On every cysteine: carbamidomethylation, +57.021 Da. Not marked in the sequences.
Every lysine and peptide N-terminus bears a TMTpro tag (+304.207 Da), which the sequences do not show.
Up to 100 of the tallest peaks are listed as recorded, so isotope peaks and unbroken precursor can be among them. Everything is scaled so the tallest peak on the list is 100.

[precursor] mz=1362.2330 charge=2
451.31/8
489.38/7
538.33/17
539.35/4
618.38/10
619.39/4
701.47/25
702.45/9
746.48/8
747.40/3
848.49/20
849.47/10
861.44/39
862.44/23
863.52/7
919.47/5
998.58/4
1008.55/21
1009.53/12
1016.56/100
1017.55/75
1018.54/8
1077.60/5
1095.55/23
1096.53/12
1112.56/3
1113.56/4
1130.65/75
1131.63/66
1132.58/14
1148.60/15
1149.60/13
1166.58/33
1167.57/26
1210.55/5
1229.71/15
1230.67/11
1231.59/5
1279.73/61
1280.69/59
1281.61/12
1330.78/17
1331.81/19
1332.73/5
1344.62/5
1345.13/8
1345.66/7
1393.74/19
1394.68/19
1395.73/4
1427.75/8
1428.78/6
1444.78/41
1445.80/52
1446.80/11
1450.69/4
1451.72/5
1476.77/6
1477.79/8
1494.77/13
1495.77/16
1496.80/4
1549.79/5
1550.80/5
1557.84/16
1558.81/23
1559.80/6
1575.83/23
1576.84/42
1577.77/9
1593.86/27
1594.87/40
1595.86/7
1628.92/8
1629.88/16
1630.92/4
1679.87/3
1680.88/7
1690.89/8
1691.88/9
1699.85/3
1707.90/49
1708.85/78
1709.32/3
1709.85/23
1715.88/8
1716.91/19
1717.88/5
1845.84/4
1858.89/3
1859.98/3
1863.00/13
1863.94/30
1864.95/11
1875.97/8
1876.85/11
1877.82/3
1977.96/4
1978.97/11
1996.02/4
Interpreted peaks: y6 (1016.56), y6 isotope (1017.55), y7 (1130.65), y7 isotope (1131.63), b9 (1279.73), b9 isotope (1280.69), b13 (1707.90), b12-17 (1576.84), y10 (1444.78), b5 (861.44), b8 (1166.58), b12 (1593.86), b8 isotope (1167.57), y3 (701.47), b12-18 (1575.83), b5 isotope (862.44), b7 (1095.55), b6 (1008.55), y4 (848.49), b10 (1393.74), b10 isotope (1394.68), y2 (538.33), y9 (1330.78), y11 (1557.84), y8 (1229.71), b8-18 (1148.60), y14 (1863.00), b11 (1494.77), b7 isotope (1096.53), b6 isotope (1009.53), y8 isotope (1230.67), y4 isotope (849.47), b3 (618.38), b13-17 isotope (1691.88), y3 isotope (702.45), b12-17 isotope (1577.77), b4 (746.48), y12 (1628.92), b13-17 (1690.89), y10-17 (1427.75), y13 (1715.88), b15 (1875.97), b11-17 (1477.79), y1 (451.31), b2 (489.38), b11-18 (1476.77), y10-17 isotope (1428.78), y5 (919.47), b7-18 (1077.60), y15 (1977.96), y7-17 (1113.56), b3 isotope (619.39), y2 isotope (539.35), y6-18 (998.58), b4 isotope (747.40), b15-17 isotope (1859.98), b15-17 (1858.89), y7-18 (1112.56), a13 (1679.87)
Candidate peptides:
* AIEQDFSAINTVNPAFYSK (prob. 99%)
Modifications: only the fixed ones
Error: +1.9 ppm
Backbone bonds with an ion: 17 of 18
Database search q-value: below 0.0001
Protein: Dipeptide-binding ABC transporter, periplasmic substrate-binding component (KY5_5211, A0A291QEU3)
Position in protein: 289-307
Taxon: Streptomyces formicae
Neutral mass: 2722.451 Da

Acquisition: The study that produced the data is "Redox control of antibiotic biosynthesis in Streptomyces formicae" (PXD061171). Taxonomy: Streptomyces formicae. Sample conditions: material: whole-cell biomass; medium: SFM agar; time: 5 days growth. The protease here was trypsin. The peptide ions were fragmented by CID; the mass spectrometer was Orbitrap Eclipse. Expect fragment mass errors of up to 0.5 m/z.